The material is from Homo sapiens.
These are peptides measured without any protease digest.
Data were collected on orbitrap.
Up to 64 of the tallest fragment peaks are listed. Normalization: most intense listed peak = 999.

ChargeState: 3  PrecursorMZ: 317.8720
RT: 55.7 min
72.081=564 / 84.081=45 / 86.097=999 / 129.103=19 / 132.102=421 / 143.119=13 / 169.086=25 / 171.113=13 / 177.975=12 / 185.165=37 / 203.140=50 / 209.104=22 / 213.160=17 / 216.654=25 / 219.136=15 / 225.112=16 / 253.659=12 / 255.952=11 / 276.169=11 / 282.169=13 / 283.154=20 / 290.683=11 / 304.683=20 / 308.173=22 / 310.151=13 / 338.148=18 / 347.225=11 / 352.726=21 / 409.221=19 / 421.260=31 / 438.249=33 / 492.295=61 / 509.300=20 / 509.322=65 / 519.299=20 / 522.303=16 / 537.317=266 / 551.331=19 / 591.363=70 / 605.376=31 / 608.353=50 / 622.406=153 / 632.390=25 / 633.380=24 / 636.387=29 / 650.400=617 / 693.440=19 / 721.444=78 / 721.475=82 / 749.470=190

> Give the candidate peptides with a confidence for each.
1. KTHAVLVAL: near certain, 99%

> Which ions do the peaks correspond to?
72.081: V immonium
84.081: K-NH3 immonium
86.097: L/I immonium
132.102: y1
143.119: internal AV-CO
171.113: internal AV
185.165: internal VL-CO
203.140: y2
209.104: internal HA
213.160: internal VL
308.173: internal HAV
310.151: internal THA
409.221: internal THAV
421.260: internal HAVL
438.249: b4
509.322: a5
537.317: b5
622.406: a6
632.390: b6-H2O
633.380: b6-NH3
650.400: b6
721.475: a7
749.470: b7

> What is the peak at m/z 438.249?
mz=438.249; ion=b4; description=the first 4 residues (KTHA), charge 1+